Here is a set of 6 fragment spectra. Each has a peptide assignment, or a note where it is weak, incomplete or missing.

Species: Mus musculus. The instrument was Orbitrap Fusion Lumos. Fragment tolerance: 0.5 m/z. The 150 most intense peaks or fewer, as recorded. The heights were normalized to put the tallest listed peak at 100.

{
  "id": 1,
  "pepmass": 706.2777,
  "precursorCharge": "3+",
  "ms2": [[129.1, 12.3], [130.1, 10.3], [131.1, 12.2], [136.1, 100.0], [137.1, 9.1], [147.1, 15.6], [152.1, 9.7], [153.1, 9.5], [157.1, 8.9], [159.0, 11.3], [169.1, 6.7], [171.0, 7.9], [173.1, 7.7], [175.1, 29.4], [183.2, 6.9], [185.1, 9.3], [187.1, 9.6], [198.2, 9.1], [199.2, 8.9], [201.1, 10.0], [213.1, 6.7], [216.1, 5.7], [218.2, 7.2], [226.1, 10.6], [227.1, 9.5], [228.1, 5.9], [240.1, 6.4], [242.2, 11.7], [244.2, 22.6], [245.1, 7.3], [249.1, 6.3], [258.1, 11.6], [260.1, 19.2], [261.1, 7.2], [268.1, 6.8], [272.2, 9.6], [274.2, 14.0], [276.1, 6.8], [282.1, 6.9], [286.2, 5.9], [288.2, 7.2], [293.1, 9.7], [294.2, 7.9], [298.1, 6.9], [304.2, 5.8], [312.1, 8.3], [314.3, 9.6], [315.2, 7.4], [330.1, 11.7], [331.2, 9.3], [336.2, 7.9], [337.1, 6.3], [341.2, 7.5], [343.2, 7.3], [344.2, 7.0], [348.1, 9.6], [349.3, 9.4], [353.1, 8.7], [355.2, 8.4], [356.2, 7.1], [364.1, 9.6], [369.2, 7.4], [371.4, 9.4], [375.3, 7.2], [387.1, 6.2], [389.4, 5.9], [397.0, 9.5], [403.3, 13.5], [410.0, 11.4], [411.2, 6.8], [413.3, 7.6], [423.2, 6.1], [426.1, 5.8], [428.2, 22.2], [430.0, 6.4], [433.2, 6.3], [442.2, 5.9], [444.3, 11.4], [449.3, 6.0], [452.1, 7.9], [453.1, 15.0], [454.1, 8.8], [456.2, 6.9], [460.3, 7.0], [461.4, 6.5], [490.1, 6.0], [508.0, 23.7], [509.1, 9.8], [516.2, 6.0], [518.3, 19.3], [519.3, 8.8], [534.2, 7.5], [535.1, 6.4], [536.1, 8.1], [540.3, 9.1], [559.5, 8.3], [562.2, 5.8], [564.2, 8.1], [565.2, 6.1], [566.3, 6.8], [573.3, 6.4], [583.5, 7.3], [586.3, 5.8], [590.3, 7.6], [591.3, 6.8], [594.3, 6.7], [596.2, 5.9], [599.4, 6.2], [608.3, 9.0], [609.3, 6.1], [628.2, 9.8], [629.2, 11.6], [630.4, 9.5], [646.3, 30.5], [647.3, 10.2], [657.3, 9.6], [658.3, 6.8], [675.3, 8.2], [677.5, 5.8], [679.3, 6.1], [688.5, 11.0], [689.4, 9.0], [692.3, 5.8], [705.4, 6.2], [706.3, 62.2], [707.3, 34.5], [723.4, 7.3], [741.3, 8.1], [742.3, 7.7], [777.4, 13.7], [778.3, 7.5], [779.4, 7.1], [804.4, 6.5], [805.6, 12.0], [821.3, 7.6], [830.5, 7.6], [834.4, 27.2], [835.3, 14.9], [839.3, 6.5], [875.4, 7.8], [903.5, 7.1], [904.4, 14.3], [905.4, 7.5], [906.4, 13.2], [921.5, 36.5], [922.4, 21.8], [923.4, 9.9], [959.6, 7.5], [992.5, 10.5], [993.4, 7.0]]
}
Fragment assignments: y1 +R = 175.1, y2 +V = 274.2, y3 +E = 403.3, y4 +D = 518.3, y5 +Q = 646.3, y6 +M = 777.4, y7 +G = 834.4, y8 +S = 921.5, y9 +A = 992.5, b2 +SA = 159.0, b3 +T = 260.1, y1-18 = 157.1, y8-17 = 904.4, b3-18 = 242.2, b4-18 = 355.2, b5-98 = 442.2, b8-18 = 839.3, a2 = 131.1, y4 isotope = 519.3, y5 isotope = 647.3, y6 isotope = 778.3, y7 isotope = 835.3, y8-17 isotope = 905.4, y9 isotope = 993.4
Proposed peptide: SATLS(ph)STES(ph)TASGMQDEVR
Reliability: 20%
Lower-ranked matches: SATLSS(ph)TES(ph)TASGMQDEVR, 15%; SATLSST(ph)ES(ph)TASGMQDEVR, 10%; SATLSSTES(ph)T(ph)ASGMQDEVR, 10%
Localization is not certain.

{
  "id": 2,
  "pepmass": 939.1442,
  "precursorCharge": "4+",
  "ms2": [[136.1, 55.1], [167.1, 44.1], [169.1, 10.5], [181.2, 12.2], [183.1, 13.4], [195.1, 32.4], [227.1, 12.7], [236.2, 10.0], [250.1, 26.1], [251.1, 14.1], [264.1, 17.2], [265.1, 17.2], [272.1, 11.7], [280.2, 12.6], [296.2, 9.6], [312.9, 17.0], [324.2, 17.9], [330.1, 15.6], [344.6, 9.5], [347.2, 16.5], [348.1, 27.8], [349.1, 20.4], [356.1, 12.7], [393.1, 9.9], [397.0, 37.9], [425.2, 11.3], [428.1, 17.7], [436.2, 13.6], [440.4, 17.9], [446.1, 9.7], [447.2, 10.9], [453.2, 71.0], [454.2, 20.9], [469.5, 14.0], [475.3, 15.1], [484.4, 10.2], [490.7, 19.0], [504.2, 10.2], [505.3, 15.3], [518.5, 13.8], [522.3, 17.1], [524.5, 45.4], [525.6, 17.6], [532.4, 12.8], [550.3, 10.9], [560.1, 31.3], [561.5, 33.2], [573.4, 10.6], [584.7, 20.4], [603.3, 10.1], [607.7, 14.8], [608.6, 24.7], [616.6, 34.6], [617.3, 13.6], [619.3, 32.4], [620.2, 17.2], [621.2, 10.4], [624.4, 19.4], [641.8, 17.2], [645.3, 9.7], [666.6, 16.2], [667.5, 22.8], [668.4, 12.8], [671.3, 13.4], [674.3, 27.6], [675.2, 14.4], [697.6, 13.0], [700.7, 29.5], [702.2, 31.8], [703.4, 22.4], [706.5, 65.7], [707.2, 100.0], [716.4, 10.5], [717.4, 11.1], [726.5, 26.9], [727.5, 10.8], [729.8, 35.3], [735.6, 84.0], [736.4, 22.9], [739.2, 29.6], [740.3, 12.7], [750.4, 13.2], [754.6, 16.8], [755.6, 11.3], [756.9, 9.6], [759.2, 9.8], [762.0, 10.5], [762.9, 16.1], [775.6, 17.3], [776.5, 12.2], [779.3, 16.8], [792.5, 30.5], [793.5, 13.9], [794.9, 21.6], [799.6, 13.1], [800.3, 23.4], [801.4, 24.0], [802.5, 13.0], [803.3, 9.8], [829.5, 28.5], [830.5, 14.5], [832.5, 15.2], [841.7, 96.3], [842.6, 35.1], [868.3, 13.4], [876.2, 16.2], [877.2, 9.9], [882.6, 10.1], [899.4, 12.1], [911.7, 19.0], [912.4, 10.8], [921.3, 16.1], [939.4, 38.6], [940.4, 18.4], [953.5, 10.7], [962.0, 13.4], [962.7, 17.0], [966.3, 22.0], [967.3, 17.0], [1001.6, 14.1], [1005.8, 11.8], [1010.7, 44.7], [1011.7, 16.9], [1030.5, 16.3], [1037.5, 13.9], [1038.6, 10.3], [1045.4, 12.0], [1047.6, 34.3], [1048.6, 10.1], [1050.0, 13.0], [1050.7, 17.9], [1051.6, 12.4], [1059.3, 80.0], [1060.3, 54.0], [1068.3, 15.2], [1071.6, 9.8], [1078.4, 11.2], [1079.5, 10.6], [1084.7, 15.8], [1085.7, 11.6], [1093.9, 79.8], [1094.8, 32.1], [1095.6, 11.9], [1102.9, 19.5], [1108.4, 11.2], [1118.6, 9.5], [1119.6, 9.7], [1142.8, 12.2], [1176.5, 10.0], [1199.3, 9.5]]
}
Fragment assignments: -
Proposed peptide: unidentified

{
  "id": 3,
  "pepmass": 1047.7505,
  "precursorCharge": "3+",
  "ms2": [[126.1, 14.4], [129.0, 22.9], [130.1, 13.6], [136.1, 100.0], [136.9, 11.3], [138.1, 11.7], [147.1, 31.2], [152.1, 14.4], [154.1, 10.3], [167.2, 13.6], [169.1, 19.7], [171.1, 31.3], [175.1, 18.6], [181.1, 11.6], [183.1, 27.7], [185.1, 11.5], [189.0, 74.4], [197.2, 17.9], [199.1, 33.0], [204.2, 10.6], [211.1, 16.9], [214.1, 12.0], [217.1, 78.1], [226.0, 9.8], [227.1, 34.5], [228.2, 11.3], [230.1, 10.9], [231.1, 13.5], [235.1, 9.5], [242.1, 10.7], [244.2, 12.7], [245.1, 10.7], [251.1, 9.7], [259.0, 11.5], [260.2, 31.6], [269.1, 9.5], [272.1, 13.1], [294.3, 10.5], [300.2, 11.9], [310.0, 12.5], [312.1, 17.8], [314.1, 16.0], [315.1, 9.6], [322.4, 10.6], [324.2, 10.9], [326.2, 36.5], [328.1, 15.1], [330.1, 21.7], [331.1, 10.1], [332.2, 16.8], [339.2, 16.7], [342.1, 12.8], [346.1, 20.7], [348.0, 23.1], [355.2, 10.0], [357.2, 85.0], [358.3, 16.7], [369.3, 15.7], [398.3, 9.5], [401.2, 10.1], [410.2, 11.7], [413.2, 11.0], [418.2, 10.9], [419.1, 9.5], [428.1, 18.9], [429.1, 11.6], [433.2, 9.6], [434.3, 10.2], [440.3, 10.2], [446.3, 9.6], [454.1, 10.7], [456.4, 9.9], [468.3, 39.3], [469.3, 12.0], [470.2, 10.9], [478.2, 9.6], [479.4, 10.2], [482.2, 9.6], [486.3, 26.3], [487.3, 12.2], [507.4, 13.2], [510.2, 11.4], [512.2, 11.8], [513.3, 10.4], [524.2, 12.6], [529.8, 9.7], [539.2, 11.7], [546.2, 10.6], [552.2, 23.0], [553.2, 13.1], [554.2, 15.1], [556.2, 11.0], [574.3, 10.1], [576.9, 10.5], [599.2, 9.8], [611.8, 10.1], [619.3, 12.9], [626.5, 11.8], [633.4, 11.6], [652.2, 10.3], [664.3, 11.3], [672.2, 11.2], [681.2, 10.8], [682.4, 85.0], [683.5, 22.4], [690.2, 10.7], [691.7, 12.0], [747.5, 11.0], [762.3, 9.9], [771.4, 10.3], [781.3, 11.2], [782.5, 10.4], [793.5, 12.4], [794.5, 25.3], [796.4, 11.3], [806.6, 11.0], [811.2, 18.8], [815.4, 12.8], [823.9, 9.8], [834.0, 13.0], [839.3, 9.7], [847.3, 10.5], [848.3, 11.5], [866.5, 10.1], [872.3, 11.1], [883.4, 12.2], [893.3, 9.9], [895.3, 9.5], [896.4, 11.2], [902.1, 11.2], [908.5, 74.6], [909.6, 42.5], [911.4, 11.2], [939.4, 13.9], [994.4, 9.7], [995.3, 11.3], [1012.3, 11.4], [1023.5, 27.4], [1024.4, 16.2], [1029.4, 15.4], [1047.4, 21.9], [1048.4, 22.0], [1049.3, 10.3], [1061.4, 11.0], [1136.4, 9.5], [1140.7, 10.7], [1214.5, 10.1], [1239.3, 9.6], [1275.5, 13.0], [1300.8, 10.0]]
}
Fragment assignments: -
Proposed peptide: none found

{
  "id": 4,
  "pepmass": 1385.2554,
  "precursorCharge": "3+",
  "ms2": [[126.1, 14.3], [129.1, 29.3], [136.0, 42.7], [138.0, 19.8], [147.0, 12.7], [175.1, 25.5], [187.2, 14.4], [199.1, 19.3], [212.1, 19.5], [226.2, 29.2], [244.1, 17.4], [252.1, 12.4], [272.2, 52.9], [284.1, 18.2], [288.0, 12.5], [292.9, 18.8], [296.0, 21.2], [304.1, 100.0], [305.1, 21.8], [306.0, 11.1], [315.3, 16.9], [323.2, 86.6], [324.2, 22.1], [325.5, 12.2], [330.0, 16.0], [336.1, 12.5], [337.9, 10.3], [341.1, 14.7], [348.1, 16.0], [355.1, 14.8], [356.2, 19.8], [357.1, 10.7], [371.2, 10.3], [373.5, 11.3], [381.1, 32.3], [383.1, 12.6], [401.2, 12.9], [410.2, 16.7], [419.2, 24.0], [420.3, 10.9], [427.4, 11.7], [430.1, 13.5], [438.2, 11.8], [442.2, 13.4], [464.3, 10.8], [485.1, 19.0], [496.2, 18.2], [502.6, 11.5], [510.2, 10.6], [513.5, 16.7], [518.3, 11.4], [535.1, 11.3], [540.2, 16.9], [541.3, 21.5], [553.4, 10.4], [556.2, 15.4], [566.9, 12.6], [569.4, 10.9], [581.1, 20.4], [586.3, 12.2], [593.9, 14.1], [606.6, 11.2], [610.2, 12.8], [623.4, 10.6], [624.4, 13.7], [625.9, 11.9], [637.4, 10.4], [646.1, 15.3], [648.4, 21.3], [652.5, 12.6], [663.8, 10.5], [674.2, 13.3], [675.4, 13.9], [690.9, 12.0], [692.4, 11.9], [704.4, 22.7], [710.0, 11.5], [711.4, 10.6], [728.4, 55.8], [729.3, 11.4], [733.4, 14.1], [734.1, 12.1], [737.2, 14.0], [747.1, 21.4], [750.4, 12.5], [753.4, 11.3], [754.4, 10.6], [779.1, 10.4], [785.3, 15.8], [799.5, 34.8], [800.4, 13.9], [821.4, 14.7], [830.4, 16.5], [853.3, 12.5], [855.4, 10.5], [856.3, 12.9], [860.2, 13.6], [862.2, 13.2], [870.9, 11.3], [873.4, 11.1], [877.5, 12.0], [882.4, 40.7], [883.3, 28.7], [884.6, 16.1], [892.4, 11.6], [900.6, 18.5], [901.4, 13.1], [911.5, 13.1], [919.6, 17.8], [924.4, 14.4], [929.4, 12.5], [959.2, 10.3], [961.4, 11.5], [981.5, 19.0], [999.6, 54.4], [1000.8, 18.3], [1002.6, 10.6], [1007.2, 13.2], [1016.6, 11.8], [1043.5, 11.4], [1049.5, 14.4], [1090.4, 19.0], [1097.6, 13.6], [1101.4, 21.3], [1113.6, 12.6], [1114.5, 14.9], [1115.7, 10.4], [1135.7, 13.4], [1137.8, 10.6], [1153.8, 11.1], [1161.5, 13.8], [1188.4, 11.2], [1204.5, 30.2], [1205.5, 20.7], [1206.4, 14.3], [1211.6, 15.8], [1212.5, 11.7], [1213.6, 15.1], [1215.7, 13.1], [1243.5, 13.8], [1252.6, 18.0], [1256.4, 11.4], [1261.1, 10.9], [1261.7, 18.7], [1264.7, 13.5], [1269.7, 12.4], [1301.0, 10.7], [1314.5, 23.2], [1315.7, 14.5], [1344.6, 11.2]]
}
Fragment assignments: -
Proposed peptide: unidentified

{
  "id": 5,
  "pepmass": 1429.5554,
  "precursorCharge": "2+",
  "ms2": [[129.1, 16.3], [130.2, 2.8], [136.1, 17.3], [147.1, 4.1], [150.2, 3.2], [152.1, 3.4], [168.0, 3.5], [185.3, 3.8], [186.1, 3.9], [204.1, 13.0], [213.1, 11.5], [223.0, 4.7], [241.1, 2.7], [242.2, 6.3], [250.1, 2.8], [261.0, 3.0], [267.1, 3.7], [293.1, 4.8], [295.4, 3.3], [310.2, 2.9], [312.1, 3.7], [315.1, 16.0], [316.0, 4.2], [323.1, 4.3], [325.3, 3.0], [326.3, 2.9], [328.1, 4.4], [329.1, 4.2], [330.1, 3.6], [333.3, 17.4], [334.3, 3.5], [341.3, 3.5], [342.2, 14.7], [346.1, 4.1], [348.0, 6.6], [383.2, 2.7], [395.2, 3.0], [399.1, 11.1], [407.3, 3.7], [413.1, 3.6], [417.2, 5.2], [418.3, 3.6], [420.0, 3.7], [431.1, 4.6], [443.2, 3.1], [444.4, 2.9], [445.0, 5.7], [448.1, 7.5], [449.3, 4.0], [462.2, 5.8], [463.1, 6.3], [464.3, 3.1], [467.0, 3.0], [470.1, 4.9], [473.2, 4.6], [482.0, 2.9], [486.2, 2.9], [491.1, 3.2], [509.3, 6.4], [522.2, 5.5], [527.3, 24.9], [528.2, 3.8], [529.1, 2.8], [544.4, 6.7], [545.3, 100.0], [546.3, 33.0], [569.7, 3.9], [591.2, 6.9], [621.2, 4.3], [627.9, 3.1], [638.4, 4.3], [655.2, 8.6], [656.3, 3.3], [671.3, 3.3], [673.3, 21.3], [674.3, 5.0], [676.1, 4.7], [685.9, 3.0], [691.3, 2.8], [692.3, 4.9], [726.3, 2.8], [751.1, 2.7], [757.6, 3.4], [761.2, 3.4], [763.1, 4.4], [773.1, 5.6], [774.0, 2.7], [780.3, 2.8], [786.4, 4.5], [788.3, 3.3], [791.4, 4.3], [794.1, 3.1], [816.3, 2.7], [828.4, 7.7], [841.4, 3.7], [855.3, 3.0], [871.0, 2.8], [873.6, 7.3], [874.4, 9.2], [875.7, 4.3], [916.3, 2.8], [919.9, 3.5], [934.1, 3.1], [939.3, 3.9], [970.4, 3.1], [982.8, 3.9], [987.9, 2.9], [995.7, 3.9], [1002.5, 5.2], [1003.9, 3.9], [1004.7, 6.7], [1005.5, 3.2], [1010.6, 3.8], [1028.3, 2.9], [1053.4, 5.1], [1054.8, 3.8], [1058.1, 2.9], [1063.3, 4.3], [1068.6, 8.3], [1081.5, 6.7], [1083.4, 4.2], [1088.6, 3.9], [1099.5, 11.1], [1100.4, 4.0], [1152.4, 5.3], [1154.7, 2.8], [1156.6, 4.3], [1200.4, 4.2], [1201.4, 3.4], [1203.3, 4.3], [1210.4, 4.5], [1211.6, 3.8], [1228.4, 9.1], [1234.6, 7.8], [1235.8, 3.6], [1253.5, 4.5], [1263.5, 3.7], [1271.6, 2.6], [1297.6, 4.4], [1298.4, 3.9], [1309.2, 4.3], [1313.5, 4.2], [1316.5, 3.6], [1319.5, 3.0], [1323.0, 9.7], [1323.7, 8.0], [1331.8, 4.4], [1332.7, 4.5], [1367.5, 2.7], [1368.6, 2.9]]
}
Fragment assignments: y1 +K = 147.1, y2 +G = 204.1, y3 +E = 333.3, y4 +D = 448.1, y5 +P = 545.3, y6 +K = 673.3, y7 +L = 786.4, y9 +ES = 1002.5, y11 +TM = 1234.6, b3 +EES = 346.1, y1-18 = 129.1, y2-18 = 186.1, y3-18 = 315.1, y5-18 = 527.3, b2-18 = 241.1, b3-18 = 328.1, a11 = 1316.5, Y immonium = 136.1, y5 isotope = 546.3, y6 isotope = 674.3, y11 isotope = 1235.8
Proposed peptide: EESYES(ph)SGEHES(ph)LTMESLKPDEGK
Reliability: 40%
Lower-ranked matches: EESYESS(ph)GEHES(ph)LTMESLKPDEGK, 35%; EESYES(ph)S(ph)GEHESLTMESLKPDEGK, 10%; EESYESSGEHES(ph)LT(ph)MESLKPDEGK, 5%
Localization is not certain.

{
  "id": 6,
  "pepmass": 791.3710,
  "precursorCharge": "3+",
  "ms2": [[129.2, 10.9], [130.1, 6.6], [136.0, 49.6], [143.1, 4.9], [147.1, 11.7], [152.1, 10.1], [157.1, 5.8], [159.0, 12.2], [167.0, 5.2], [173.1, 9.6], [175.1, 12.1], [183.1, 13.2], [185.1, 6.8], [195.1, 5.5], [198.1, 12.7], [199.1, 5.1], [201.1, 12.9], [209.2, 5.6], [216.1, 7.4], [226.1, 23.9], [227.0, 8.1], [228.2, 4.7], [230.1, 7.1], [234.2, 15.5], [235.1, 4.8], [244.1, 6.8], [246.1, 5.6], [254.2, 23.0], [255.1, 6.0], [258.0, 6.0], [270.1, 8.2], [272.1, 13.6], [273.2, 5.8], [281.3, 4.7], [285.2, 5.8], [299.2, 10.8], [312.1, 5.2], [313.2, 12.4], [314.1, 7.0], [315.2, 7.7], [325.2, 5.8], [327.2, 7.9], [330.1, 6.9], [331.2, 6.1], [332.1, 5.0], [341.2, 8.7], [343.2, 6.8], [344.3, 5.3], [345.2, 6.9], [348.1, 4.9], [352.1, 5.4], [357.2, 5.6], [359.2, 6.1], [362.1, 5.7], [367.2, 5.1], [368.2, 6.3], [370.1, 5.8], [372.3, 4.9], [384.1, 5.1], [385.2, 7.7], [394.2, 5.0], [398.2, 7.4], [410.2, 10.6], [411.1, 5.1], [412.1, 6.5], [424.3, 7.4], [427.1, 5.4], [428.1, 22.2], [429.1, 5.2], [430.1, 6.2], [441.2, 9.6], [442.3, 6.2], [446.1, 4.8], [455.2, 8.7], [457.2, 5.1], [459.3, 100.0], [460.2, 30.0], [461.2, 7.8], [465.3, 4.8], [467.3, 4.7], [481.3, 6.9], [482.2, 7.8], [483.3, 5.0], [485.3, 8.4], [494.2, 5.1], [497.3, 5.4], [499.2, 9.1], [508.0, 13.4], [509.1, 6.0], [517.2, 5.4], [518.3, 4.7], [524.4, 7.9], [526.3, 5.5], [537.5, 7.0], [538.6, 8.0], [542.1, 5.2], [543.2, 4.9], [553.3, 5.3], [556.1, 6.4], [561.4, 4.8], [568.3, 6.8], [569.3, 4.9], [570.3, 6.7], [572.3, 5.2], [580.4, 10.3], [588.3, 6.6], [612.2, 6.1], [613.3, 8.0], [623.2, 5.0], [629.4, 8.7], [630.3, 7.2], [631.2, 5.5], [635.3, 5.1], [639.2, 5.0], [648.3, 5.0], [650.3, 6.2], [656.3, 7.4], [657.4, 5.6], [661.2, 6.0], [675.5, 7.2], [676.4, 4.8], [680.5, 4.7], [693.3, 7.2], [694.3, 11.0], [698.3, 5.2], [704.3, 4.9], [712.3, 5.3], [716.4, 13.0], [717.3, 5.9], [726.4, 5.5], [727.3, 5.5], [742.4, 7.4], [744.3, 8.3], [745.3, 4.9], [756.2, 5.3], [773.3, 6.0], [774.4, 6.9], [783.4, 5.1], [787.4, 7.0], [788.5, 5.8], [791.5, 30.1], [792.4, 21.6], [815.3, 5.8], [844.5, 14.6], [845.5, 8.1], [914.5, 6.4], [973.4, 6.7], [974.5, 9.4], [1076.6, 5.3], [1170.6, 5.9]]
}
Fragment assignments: y1 +K = 147.1, y2 +S = 234.2, y3 +Q = 362.1, y4 +P = 459.3, y6 +GI = 629.4, y7 +S = 716.4, y8 +A = 787.4, y9 +G = 844.5, y10 +E = 973.4, b2 +LS = 201.1, b3 +A = 272.1, b4 +A = 343.2, b6 +SS = 517.2, b7 +A = 588.3, y1-18 = 129.2, y4-18 = 441.2, b2-18 = 183.1, b3-18 = 254.2, b6-18 = 499.2, a2 = 173.1, a3 = 244.1, b9-98 or b18-98(2+) = 744.3, y4 isotope = 460.2, y7 isotope = 717.3, y9 isotope = 845.5
Proposed peptide: LSAASSASS(ph)LASAGSAEGASGIPQSK
Reliability: 35%
Lower-ranked matches: LSAASSAS(ph)SLASAGSAEGASGIPQSK, 15%; LSAASSASSLAS(ph)AGSAEGASGIPQSK, 15%; LSAASSASSLASAGS(ph)AEGASGIPQSK, 15%
Localization is not certain.